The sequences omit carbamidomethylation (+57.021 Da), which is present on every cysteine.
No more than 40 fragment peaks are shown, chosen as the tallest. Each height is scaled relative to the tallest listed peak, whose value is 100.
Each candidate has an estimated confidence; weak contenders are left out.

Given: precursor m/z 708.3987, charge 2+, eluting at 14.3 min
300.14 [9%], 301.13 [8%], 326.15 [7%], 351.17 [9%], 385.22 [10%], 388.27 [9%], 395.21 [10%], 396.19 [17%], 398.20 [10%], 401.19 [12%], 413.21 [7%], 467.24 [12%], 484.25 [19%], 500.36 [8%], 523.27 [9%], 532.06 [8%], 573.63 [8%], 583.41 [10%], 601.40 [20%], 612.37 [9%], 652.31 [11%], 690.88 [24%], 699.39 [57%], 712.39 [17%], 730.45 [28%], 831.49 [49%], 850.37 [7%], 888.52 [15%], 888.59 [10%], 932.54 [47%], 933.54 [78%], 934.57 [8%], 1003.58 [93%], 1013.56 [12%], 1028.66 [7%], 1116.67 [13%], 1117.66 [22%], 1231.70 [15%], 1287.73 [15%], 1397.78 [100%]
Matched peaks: 500.36 y_4 | 601.40 y_5 | 730.45 y_6 | 831.49 y_7 | 932.54 y_8 | 1003.58 y_9 | 1116.67 y_10 | 1287.73 y_12 | 413.21 b_4 | 484.25 b_5 | 395.21 b_4-18 | 396.19 b_4-17 | 699.39 precursor-18(2+)
Top hit: QGNIATTETLLVR (0.99)
Modifications: none
Molecular formula: C60H106N18O21
Precursor mass error: +3.4 ppm
Backbone bonds with an ion: 8 of 12
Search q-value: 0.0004
Neutral mass: 1414.783 Da
Order taken from the database: G2-N3, L10-R13

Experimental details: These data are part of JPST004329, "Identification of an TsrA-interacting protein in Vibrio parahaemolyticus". The sample: organism: Vibrio parahaemolyticus; strain: RIMD2210633. Protein cleavage by trypsin.